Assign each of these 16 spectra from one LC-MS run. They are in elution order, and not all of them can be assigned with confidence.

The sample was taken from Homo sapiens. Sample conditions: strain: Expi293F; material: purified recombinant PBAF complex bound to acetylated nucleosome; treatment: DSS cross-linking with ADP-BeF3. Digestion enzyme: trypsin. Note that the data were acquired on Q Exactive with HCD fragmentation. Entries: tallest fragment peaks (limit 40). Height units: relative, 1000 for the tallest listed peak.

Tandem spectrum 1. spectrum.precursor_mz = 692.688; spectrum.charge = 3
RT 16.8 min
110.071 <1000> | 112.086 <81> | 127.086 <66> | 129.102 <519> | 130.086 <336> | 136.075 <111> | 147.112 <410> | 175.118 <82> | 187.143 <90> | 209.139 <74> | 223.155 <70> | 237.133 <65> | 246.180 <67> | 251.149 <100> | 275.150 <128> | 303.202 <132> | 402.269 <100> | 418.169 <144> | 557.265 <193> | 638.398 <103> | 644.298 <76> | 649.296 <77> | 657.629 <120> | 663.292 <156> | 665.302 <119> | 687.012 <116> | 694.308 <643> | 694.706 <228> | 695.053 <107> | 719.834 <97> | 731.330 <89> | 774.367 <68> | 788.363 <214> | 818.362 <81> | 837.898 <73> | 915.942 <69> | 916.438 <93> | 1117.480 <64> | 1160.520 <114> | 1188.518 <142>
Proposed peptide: [Carbamidomethyl]-RVEDSSSNGQAHIHVVGVK
ID confidence: 55%
Competing matches: RVE[Carbamidomethyl]DSSSNGQAHIHVVGVK 10%; RVED[Carbamidomethyl]SSSNGQAHIHVVGVK 5%
Fragment ions, taking the likeliest candidate: [(110.07, "immonium H"), (129.10, "y1-H2O+"), (147.11, "y1+"), (130.09, "y1-NH3+"), (788.36, "b14++"), (557.27, "b4+"), (663.29, "b12++"), (1188.52, "b11+"), (303.20, "y3+"), (687.01, "precursor-NH3+++"), (1160.52, "a11+"), (638.40, "y6+"), (251.15, "internal HI"), (402.27, "y4+"), (719.83, "b13++"), (916.44, "b17++ iso1"), (731.33, "b6+"), (112.09, "immonium R-NH3"), (818.36, "b7+"), (644.30, "b5+"), (209.14, "internal HV-CO"), (837.90, "b15++"), (223.16, "internal HI-CO"), (915.94, "b17++"), (246.18, "y2+"), (237.13, "internal HV"), (1117.48, "b10+")]

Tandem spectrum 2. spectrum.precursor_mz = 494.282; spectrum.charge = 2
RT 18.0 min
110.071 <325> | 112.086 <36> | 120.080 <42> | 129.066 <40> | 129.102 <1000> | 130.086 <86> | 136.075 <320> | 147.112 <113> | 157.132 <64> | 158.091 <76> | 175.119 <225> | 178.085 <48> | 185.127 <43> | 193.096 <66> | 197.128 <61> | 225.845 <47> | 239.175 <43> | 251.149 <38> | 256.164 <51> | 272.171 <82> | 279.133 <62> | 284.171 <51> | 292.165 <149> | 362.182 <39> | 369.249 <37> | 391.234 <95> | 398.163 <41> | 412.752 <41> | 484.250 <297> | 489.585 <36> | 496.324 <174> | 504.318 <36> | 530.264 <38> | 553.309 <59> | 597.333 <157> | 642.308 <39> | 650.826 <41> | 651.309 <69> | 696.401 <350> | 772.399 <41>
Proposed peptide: YKVLPT[Dehydrated]ER
ID confidence: 60%
Competing matches: YKVLPTE[Dehydrated]R 30%
Fragment ions, taking the likeliest candidate: [(696.40, "y6+"), (136.08, "immonium Y"), (484.25, "y4+"), (175.12, "y1+"), (597.33, "y5+"), (292.17, "b2+"), (391.23, "b3+"), (158.09, "y1-NH3+"), (412.75, "y7++"), (112.09, "immonium R-NH3"), (504.32, "b4+")]

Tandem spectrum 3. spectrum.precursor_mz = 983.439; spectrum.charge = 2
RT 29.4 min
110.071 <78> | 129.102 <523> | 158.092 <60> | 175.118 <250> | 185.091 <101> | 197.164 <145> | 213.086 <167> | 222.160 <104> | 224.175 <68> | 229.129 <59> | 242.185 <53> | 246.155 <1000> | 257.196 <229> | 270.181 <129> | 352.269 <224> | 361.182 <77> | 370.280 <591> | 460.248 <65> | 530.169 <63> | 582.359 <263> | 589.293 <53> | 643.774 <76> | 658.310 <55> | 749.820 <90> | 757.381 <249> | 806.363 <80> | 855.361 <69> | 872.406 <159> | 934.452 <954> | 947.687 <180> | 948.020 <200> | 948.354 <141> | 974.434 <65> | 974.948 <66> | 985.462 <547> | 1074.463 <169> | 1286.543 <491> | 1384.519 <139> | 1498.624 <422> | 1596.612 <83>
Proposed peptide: KKIPDPDSDDVS[Phospho]EVDAR
ID confidence: 98%
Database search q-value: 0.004
Order not shown by the fragments: P4-D5, P6-D10, V11-S12
Fragment ions: [(246.16, "y2+"), (934.45, "precursor-H3PO4++"), (370.28, "b3+"), (1286.54, "y12-H3PO4+"), (1498.62, "y14-H3PO4+"), (582.36, "b5+"), (175.12, "y1+"), (757.38, "y7-H3PO4+"), (257.20, "b2+"), (352.27, "b3-H2O+"), (1074.46, "y10-H3PO4+"), (213.09, "internal PD"), (872.41, "y8-H3PO4+"), (1384.52, "y12+"), (185.09, "internal PD-CO"), (749.82, "y14-H3PO4++"), (1596.61, "y14+"), (806.36, "y15-H3PO4++"), (361.18, "y3+"), (643.77, "y12-H3PO4++"), (855.36, "y7+"), (460.25, "y4+"), (974.43, "precursor-H2O++"), (530.17, "internal PDSDD"), (158.09, "y1-NH3+"), (229.13, "y2-NH3+"), (658.31, "y6-H3PO4+"), (589.29, "y5+"), (242.19, "internal KI")]

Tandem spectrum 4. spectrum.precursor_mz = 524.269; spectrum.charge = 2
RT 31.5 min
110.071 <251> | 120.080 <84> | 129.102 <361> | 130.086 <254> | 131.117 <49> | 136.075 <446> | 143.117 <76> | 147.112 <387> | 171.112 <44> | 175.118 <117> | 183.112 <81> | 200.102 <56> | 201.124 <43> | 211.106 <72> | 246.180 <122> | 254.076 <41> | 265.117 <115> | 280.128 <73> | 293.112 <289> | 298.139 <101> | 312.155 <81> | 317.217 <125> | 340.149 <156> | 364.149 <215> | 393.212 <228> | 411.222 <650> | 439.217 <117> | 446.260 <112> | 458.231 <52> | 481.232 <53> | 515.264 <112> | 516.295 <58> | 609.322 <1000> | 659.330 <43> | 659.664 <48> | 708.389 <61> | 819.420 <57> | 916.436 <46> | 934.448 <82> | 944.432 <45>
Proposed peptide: LN[Ammonia-loss]EVYEAVK
ID confidence: 75%
Fragment ions: [(609.32, "y5+"), (411.22, "a4+"), (136.08, "immonium Y"), (147.11, "y1+"), (129.10, "y1-H2O+"), (293.11, "internal YE"), (130.09, "y1-NH3+"), (364.15, "internal YEA"), (340.15, "b3+"), (317.22, "y3+"), (246.18, "y2+"), (439.22, "b4+"), (265.12, "internal YE-CO"), (446.26, "y4+"), (515.26, "precursor-H2O++"), (934.45, "y8+"), (183.11, "a2+"), (312.16, "a3+"), (143.12, "internal AV-CO"), (211.11, "b2+"), (708.39, "y6+"), (819.42, "y7-H2O+"), (916.44, "y8-H2O+"), (171.11, "internal AV")]

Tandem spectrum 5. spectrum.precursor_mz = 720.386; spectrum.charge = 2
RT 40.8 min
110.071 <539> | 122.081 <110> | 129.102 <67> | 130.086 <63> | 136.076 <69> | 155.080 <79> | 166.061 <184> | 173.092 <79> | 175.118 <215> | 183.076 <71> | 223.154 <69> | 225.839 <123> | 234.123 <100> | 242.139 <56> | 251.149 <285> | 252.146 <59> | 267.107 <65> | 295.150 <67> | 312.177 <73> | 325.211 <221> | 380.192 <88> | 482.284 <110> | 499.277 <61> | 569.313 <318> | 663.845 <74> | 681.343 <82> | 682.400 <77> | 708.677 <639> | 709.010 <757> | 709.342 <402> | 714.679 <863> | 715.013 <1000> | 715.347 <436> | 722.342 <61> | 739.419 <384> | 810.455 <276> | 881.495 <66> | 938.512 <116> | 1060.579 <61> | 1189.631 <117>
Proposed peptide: IHETIETIN[Deamidated]QLK
ID confidence: 20%
Competing matches: IHETIETINQ[Deamidated]LK 5%
Fragment ions, taking the likeliest candidate: [(110.07, "immonium H"), (251.15, "b2+"), (1189.63, "y10+"), (380.19, "b3+"), (663.85, "y11++"), (223.15, "a2+"), (129.10, "y1-H2O+"), (130.09, "y1-NH3+"), (1060.58, "y9+")]

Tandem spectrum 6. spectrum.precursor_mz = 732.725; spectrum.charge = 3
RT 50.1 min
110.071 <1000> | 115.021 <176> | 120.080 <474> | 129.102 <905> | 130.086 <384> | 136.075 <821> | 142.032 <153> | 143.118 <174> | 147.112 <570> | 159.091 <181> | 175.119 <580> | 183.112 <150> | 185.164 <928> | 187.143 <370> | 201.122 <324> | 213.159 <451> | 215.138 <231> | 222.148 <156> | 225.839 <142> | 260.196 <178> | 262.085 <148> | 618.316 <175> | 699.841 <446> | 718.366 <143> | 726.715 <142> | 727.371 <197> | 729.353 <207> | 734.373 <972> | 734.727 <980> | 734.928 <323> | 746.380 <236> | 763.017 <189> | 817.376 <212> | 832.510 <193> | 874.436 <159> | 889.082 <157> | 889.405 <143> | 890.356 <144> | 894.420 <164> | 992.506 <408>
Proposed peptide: IVASSHD[Dehydrated]HGYTTLATSVTLLK
ID confidence: 10%
Competing matches: IVASSHDHGYT[Dehydrated]TLATSVTLLK 5%; IVASSHDHGYTT[Dehydrated]LATSVTLLK 5%; IVAS[Dehydrated]SHDHGYTTLATSVTLLK 5%
Fragment ions, taking the likeliest candidate: [(110.07, "immonium H"), (185.16, "a2+"), (129.10, "y1-H2O+"), (136.08, "immonium Y"), (147.11, "y1+"), (213.16, "b2+"), (992.51, "y19++"), (130.09, "y1-NH3+"), (187.14, "y3++"), (832.51, "y8+"), (260.20, "y2+"), (726.72, "precursor-H2O+++")]

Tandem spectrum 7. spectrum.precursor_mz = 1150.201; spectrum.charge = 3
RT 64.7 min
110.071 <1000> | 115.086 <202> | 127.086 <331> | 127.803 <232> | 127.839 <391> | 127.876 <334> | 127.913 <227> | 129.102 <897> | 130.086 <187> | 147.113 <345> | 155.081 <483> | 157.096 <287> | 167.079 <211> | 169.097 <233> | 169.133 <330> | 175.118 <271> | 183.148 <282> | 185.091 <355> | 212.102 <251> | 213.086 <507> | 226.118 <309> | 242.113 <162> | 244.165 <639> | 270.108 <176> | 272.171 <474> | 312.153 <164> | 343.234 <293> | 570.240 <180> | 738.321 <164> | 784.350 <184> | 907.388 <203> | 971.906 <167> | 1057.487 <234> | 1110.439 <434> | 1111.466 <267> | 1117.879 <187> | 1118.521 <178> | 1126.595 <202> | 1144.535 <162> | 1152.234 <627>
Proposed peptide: GHREEEQEDLTKDMDEPSPVPN[Deamidated]VEEVTLPK
ID confidence: 80%
Fragment ions: [(110.07, "immonium H"), (129.10, "y1-H2O+"), (244.17, "y2+"), (1110.44, "b9+"), (147.11, "y1+"), (343.23, "internal LTK"), (907.39, "b15++"), (1126.60, "y10+"), (130.09, "y1-NH3+"), (784.35, "b13++"), (570.24, "internal PN[Deamidated]VEE"), (971.91, "b16++"), (312.15, "internal VPN[Deamidated]"), (738.32, "b6+"), (1144.54, "precursor-NH3+++")]

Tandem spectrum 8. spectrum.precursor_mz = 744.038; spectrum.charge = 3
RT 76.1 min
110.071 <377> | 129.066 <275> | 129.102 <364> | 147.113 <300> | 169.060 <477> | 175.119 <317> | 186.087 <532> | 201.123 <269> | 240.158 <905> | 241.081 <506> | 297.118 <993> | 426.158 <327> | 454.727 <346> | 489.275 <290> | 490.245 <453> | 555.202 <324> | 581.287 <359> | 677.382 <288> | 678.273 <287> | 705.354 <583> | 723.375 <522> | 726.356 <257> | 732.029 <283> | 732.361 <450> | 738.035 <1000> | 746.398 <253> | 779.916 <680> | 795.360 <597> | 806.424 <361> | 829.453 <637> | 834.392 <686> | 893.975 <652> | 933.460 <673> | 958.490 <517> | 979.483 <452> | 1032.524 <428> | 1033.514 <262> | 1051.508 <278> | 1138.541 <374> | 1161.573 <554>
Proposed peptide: HEN[Deamidated]NLSVLAISNMEASSTLAK
ID confidence: 50%
Competing matches: HENN[Deamidated]LSVLAISNMEASSTLAK 35%
Fragment ions, taking the likeliest candidate: [(738.04, "precursor-H2O+++"), (795.36, "b7+"), (490.25, "b9++"), (979.48, "b9+"), (110.07, "immonium H"), (1138.54, "y11+"), (129.10, "y1-H2O+"), (806.42, "y8+"), (454.73, "b8++"), (147.11, "y1+"), (677.38, "y7+"), (1051.51, "y10+"), (201.12, "y2-NH3+")]

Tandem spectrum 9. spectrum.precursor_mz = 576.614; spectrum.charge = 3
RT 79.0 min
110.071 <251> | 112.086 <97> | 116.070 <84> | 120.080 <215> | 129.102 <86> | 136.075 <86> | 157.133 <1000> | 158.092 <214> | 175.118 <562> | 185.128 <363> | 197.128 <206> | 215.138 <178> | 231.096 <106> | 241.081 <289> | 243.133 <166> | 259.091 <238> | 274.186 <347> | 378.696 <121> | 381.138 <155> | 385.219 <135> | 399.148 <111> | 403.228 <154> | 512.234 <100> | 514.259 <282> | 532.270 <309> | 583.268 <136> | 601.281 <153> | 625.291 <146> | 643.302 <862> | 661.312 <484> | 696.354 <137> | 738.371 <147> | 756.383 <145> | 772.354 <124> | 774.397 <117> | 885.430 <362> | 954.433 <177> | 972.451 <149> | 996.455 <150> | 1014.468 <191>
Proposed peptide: AIEEGTLEEIE[Dehydrated]EEVR
ID confidence: 60%
Competing matches: AIEEGTLEE[Dehydrated]IEEEVR 10%; AIEEGTLEEIEE[Dehydrated]EVR 10%
Fragment ions, taking the likeliest candidate: [(157.13, "a2+"), (643.30, "y5+"), (175.12, "y1+"), (185.13, "b2+"), (885.43, "y7+"), (274.19, "y2+"), (532.27, "y4+"), (241.08, "internal E[Dehydrated]E"), (514.26, "y4-H2O+"), (259.09, "internal EE"), (158.09, "y1-NH3+"), (197.13, "internal TL-H2O"), (1014.47, "y8+"), (215.14, "internal TL"), (954.43, "b9-H2O+"), (243.13, "internal IE"), (403.23, "y3+"), (601.28, "b6+"), (996.46, "y8-H2O+"), (972.45, "b9+"), (738.37, "y6-H2O+"), (625.29, "y5-H2O+"), (756.38, "y6+"), (696.35, "b7-H2O+"), (583.27, "b6-H2O+"), (385.22, "y3-H2O+"), (772.35, "y13++"), (378.70, "y6++"), (231.10, "internal EE-CO"), (112.09, "immonium R-NH3")]

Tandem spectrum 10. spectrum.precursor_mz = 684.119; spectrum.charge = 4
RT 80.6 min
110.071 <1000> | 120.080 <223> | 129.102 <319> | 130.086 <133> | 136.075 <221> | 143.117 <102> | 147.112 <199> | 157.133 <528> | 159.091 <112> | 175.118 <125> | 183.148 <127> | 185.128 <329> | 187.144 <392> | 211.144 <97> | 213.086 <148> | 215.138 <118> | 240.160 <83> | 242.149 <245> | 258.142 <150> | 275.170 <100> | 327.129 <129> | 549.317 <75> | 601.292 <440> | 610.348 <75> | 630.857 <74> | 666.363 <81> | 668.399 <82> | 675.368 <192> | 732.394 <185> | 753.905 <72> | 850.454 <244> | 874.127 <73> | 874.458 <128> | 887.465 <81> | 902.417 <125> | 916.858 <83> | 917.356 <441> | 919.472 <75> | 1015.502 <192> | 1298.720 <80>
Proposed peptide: LAGLLQHPDPIVINHVISVDPNDQK at M+1
ID confidence: 65%
Competing matches: LAGLLQHPDPIVIN[Deamidated]HVISVDPNDQK 15%
Fragment ions, taking the likeliest candidate: [(110.07, "immonium H"), (157.13, "a2+"), (601.29, "y5+"), (185.13, "b2+"), (129.10, "y1-H2O+"), (242.15, "b3+"), (147.11, "y1+"), (1015.50, "y9+"), (258.14, "y2-NH3+"), (213.09, "internal PD"), (130.09, "y1-NH3+"), (327.13, "internal DPN"), (183.15, "internal PI-CO"), (902.42, "y8+"), (275.17, "y2+"), (211.14, "internal PI")]

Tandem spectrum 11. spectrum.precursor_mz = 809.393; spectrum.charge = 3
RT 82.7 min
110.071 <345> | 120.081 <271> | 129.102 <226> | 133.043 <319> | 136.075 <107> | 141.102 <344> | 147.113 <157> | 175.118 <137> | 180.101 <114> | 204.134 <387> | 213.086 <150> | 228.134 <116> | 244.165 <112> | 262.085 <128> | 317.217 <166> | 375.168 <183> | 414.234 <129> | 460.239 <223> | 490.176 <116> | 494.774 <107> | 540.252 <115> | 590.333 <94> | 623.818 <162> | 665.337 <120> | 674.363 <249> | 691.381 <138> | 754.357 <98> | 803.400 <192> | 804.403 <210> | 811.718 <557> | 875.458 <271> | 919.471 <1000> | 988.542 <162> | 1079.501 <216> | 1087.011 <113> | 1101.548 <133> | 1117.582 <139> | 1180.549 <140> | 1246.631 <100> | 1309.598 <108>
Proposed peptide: KE[Carbamidomethyl]VFLSNLEETC[Carbamidomethyl]PMTC[Carbamidomethyl]ILGK
ID confidence: 30%
Competing matches: [Carbamidomethyl]-KEVFLSNLEETC[Carbamidomethyl]PMTC[Carbamidomethyl]ILGK 20%; K[Carbamidomethyl]EVFLSNLEETC[Carbamidomethyl]PMTC[Carbamidomethyl]ILGK 15%
Fragment ions, taking the likeliest candidate: [(919.47, "y8+"), (204.13, "y2+"), (133.04, "immonium C(cam)"), (120.08, "immonium F"), (875.46, "b7+"), (129.10, "y1-H2O+"), (460.24, "y8++"), (1079.50, "y9+"), (804.40, "y7-H2O+"), (375.17, "internal TC[Carbamidomethyl]I"), (317.22, "y3+"), (988.54, "b8+"), (623.82, "b10++"), (147.11, "y1+"), (1180.55, "y10+"), (1117.58, "b9+"), (691.38, "y6+"), (414.23, "b3+"), (262.09, "internal TC[Carbamidomethyl]"), (665.34, "b11-H2O++"), (490.18, "internal TC[Carbamidomethyl]PM"), (228.13, "internal NL"), (540.25, "y9++"), (1309.60, "y11+"), (494.77, "b8++"), (1246.63, "b10+"), (754.36, "b12++"), (590.33, "y5+")]

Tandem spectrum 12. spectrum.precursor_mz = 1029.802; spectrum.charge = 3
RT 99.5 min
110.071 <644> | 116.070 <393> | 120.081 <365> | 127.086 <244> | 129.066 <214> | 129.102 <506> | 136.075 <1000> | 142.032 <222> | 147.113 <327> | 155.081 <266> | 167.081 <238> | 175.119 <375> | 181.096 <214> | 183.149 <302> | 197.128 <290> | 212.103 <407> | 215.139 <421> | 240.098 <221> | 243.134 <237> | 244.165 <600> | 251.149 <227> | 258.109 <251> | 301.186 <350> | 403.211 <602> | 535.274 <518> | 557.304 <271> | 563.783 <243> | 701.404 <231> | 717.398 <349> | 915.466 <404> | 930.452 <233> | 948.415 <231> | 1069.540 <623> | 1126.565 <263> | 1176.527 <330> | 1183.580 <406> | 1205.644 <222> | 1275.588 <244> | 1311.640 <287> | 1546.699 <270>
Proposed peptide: KAMGISIPS[Phospho]PVM[Oxidation]ENNFVDLTEDTEEPK
ID confidence: 45%
Competing matches: KAM[Oxidation]GISIPS[Phospho]PVMENNFVDLTEDTEEPK 30%
Fragment ions, taking the likeliest candidate: [(244.17, "y2+"), (129.10, "y1-H2O+"), (120.08, "immonium F"), (1176.53, "y10+"), (147.11, "y1+"), (1275.59, "y11+"), (948.42, "y8+"), (701.40, "b7+"), (251.15, "b5++")]

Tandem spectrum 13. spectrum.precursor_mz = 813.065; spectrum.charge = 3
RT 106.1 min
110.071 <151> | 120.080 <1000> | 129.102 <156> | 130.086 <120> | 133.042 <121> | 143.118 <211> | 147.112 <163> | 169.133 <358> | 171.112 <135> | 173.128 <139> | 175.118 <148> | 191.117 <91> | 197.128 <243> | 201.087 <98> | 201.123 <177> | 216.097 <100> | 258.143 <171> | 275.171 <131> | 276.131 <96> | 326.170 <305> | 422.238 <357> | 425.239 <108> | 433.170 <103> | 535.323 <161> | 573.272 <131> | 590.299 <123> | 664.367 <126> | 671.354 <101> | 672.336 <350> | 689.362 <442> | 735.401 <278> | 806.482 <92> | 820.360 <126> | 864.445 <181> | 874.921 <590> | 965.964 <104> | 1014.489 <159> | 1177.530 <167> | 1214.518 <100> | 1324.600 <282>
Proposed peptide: AVTNFGVPVEVFD[Dehydrated]SEEAEIFQK
ID confidence: 50%
Competing matches: AVTNFGVPVEVFDS[Dehydrated]EEAEIFQK 25%; AVTNFGVPVEVFDSE[Dehydrated]EAEIFQK 15%
Fragment ions, taking the likeliest candidate: [(120.08, "immonium F"), (874.92, "y15++"), (689.36, "b7+"), (169.13, "internal VP-CO"), (422.24, "y3+"), (672.34, "b7-NH3+"), (326.17, "internal PVE"), (1324.60, "y11+"), (735.40, "y6+"), (197.13, "internal VP"), (143.12, "a2+"), (864.45, "y7+"), (201.12, "internal VT"), (258.14, "y2-NH3+"), (1177.53, "y10+"), (147.11, "y1+"), (535.32, "y4+"), (129.10, "y1-H2O+"), (173.13, "internal VT-CO"), (171.11, "b2+"), (275.17, "y2+"), (664.37, "y5+"), (130.09, "y1-NH3+"), (425.24, "internal VPVE"), (671.35, "b7-H2O+"), (216.10, "internal TN"), (201.09, "internal EA")]

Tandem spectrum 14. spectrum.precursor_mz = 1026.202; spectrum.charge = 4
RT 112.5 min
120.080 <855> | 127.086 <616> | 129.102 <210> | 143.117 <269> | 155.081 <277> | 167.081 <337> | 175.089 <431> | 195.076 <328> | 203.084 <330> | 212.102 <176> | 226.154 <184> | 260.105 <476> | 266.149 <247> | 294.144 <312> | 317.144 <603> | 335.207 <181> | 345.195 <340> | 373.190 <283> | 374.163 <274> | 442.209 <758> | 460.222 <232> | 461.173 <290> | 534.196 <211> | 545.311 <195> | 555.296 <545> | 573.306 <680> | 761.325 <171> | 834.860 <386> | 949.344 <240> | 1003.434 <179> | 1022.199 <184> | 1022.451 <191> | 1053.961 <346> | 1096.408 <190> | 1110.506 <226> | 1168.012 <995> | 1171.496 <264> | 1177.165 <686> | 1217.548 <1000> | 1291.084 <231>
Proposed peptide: AMGISIPS[Phospho]PVMENNFVDLTEDTEEPKKTDVAEC[Carbamidomethyl]GPGGS
ID confidence: 70%
Fragment ions: [(1217.55, "y23++"), (1168.01, "y22++"), (120.08, "immonium F"), (442.21, "b5-H2O+"), (1177.17, "y32+++"), (573.31, "b6+"), (127.09, "internal GP-CO"), (317.14, "y4+"), (555.30, "b6-H2O+"), (260.11, "b3+"), (175.09, "a2+"), (1053.96, "y20++"), (345.20, "a4+"), (203.08, "b2+"), (373.19, "b4+"), (155.08, "internal GP"), (374.16, "y5+"), (460.22, "b5+"), (1291.08, "y24++"), (1110.51, "y21++"), (534.20, "y6+"), (545.31, "a6+"), (226.15, "internal PK"), (1003.43, "y19++"), (212.10, "internal GPG")]

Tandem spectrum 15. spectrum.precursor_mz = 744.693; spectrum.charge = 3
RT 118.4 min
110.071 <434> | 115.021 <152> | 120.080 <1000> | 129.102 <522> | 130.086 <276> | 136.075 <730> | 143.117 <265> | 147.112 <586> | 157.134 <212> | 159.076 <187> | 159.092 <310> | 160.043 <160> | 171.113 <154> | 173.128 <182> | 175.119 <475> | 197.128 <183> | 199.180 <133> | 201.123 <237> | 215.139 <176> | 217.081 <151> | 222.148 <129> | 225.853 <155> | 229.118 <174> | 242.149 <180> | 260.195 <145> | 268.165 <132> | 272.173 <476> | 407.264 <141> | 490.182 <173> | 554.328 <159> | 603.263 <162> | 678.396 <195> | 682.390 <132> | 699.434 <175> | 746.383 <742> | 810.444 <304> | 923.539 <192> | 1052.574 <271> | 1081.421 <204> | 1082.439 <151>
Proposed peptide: [Carbamidomethyl]-TDSEIYEDAVELQQFFIK
ID confidence: 35%
Competing matches: TDSE[Carbamidomethyl]IYEDAVELQQFFIK 30%
Fragment ions, taking the likeliest candidate: [(120.08, "immonium F"), (136.08, "immonium Y"), (147.11, "y1+"), (129.10, "y1-H2O+"), (810.44, "y6+"), (130.09, "y1-NH3+"), (1052.57, "y8+"), (143.12, "internal AV-CO"), (201.12, "internal VE-CO"), (1081.42, "b9+"), (923.54, "y7+"), (159.08, "b1+"), (242.15, "internal LQ"), (229.12, "internal VE"), (490.18, "b4+"), (603.26, "b5+"), (554.33, "y4+"), (171.11, "internal AV"), (217.08, "internal SE"), (260.20, "y2+"), (407.26, "y3+"), (682.39, "y5+")]

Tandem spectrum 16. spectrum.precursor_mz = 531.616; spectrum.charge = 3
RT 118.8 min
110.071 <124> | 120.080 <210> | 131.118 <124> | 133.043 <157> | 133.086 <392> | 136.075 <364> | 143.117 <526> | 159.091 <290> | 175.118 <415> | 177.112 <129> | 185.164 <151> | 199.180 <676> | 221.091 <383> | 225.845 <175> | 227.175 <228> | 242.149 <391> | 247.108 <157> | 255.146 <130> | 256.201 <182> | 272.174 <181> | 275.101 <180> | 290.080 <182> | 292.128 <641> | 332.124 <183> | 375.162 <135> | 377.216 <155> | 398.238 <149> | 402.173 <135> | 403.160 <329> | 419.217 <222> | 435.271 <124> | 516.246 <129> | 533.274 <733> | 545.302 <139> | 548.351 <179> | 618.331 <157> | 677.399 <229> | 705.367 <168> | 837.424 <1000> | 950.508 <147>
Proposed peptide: [Carbamidomethyl]-ILNFLTESGWISR
ID confidence: 30%
Fragment ions: [(143.12, "a1+"), (175.12, "y1+"), (159.09, "immonium W"), (120.08, "immonium F"), (256.20, "a2+"), (705.37, "y6+"), (618.33, "y5+"), (398.24, "b3+"), (545.30, "b4+")]